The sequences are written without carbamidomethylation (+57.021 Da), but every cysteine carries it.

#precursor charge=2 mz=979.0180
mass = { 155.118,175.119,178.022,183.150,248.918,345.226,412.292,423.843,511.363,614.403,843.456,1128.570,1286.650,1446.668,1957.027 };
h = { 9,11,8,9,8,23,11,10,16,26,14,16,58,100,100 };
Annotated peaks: 175.119 y1 +R | 345.226 y3 +AV | 614.403 y6 +GLV | 1128.570 y12 | 1286.650 y14 +GT | 1446.668 y15 +C | 412.292 b4 | 511.363 b5 +V | 1957.027 parent
Hits: {"KIVAVCGTGNNGGDGLVAVR": 0.90}
Molecular formula: C81H141N27O27S
Calculated monoisotopic mass: 1956.0211 Da
Mass error: +0.2 ppm
Intensity explained: 86%
Cleavages seen: 7 of 19
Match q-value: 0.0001
Source protein: NAD(P)H-hydrate epimerase (nnrE, A0A060HGH1)
Neutral mass: 1956.021 Da
Residues whose order the peaks leave open: K1-A4, G7-T8, G9-D14, G15-V17, A18-V19

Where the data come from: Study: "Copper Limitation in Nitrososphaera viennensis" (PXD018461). This sample is of Nitrososphaera viennensis EN76 origin. Experimental condition: strain: EN76; material: cells; treatment: copper limitation (TETA chelator); time: 13 days; extract: TRIzol protein extract. Enzyme used for proteolysis: trypsin. The peptides were measured on Q Exactive Plus. Peaks come from MaxQuant's processed lists, in which most multiply charged fragments are given as 1+.